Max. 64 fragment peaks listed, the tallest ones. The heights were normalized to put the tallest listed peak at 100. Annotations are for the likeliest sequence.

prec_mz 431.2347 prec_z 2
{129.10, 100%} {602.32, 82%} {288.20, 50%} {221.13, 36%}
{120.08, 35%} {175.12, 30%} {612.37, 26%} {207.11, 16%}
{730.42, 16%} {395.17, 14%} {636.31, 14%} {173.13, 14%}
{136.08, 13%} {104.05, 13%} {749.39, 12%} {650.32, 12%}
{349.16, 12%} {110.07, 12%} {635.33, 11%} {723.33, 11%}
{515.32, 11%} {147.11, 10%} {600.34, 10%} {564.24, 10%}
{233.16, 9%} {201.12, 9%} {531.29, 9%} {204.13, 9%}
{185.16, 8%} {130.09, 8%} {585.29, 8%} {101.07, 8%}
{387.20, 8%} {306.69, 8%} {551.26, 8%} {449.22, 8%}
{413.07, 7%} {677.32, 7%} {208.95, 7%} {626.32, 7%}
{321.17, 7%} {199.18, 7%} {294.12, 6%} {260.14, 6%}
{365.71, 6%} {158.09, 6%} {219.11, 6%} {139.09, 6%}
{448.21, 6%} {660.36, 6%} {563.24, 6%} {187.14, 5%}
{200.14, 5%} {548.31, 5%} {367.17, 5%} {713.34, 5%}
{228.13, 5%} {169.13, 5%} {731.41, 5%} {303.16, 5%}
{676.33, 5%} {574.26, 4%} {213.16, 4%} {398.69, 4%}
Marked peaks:
175.12,y1+
288.20,y2+
531.29,y4+
602.32,y5+
730.42,y6+
365.71,y6++
260.14,b2+
158.09,y1-NH3+
585.29,y5-NH3+
101.07,immonium Q
104.05,immonium M
Proposed peptide: MKAQDLR 99%
Modified residues: none | Theoretical neutral mass: 860.4538 Da | Bonds covered: 5 of 6 | Order taken from the database: Q4-D5

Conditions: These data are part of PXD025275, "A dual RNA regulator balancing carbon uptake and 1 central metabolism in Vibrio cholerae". Material from Vibrio cholerae O1 biovar El Tor str. N16961 was analysed. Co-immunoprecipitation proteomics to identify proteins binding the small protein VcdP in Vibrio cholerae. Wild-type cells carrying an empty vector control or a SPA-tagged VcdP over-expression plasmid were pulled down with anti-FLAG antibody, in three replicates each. Sample details: material: cell lysate immunoprecipitate; genotype: wild type with empty vector control; treatment: anti-FLAG pull-down; medium: LB; time: mid-log phase. Digestion of the proteins employed trypsin. Fragment spectra were generated by HCD and measured on Q Exactive Plus.